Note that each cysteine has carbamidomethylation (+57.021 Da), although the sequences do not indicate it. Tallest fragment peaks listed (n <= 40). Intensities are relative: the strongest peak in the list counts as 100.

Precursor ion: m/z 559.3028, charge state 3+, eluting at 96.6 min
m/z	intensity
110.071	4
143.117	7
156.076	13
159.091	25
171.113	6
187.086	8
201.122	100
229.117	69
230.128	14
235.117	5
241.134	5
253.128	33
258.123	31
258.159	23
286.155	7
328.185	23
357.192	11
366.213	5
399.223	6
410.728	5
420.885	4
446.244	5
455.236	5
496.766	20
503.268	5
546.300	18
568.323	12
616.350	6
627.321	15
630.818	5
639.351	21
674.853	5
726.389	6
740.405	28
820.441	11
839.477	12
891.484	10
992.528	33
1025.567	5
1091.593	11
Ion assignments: y1 +H 156.076 | y2 +P 253.128 | y3 +I 366.213 | y4 +H 503.268 | y5 +L 616.350 | y7 +GF 820.441 | y7^2 410.728 | y8 +A 891.484 | y8^2 446.244 | y9 +T 992.528 | y9^2 496.766 | y10 +V 1091.593 | y10^2 546.300 | y12^2 +AW 674.853 | b2 +DL 229.117 | b3 +V 328.185 | b4 +A 399.223 | y2-18 235.117 | a2 201.122 | int(VA-28) 143.117 | int(VA) 171.113 | int(AW-28) 230.128 | int(AW) 258.123 | int(WV-28) 258.159 | int(WV) 286.155 | int(VAW) 357.192 | int(GFLH) 455.236 | imm H 110.071 | imm W 159.091
Putative peptide: DLVAWVTAGFLHIPH
Match confidence: very strong
Elemental formula: C81H118N20O19; Mass error: -1.0 ppm; Backbone bonds with an ion: 12 of 14; Protein: Amine oxidase [copper-containing] 3 (AOC3, Q16853); Protein positions: 673-687

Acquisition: Sample source (organism): Homo sapiens. The fragments were produced by HCD.